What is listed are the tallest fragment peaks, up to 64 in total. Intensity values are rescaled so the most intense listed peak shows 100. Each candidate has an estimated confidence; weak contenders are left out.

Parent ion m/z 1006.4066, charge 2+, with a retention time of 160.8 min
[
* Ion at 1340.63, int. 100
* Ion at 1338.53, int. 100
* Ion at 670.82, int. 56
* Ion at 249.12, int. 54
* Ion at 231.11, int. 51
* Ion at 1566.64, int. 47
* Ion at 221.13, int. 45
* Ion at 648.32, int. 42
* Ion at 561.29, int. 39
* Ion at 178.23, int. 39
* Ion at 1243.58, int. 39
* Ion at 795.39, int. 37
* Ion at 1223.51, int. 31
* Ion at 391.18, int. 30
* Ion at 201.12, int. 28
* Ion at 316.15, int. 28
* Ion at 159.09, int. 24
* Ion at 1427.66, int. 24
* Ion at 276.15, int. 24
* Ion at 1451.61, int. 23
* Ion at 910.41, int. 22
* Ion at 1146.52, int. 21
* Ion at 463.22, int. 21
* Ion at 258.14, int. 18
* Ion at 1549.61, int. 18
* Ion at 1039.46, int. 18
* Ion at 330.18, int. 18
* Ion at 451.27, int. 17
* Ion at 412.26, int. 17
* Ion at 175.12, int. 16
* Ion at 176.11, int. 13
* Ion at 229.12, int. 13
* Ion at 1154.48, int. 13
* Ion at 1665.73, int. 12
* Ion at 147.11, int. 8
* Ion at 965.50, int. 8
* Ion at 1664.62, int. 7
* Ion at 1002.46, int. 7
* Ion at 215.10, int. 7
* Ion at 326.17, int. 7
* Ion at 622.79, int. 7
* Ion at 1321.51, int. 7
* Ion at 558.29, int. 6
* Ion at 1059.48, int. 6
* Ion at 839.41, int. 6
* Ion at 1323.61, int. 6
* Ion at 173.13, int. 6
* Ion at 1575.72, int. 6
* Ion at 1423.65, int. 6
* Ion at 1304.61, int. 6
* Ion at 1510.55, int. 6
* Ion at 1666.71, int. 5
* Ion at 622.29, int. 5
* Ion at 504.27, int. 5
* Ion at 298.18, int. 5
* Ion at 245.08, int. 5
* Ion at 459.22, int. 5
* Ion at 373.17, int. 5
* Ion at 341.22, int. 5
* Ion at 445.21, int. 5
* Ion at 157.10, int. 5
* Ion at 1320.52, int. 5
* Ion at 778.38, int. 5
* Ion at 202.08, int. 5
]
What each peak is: 147.11 is y1, 276.15 is y2, 391.18 is y3, 504.27 is y4, 561.29 is y5, 648.32 is y6, 795.39 is y7, 910.41 is y8, 1039.46 is y9, 1154.48 is y10, 1664.62 is y14, 249.12 is b2, 463.22 is b4, 258.14 is y2-H2O, 373.17 is y3-H2O, 1223.51 is y11-H3PO4, 1338.53 is y12-H3PO4, 1451.61 is y13-H3PO4, 1566.64 is y14-H3PO4, 1665.73 is y15-H3PO4, 231.11 is b2-H2O, 330.18 is b3-H2O, 445.21 is b4-H2O, 558.29 is b5-H2O, 221.13 is a2, 173.13 is TV-CO internal, 201.12 is TV internal, 215.10 is VD internal, 229.12 is DL internal, 245.08 is DE internal, 316.15 is TVD internal
Rank 1: FTVDLDS(+79.97)DEDFSGLDEK (confidence 99%)
Modifications: phosphorylation on S7
Elemental formula: C83H123N18O38P
Calculated mass: 2010.7983 Da
Explained intensity: 60%
Bond coverage: 13 of 16

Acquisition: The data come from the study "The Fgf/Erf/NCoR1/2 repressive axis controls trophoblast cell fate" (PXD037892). Taxonomy: Mus musculus. Sample conditions: strain: TSGFP trophoblast stem cell line; material: trophoblast stem cells; genotype: Tbl1x-3xFlag overexpression; treatment: PD0325901; dose: 3 µM; extract: anti-FLAG co-immunoprecipitation of nuclear extract, on-bead digest; method: Orbitrap Fusion Lumos. Enzyme used for proteolysis: trypsin. Fragment ions were generated by HCD.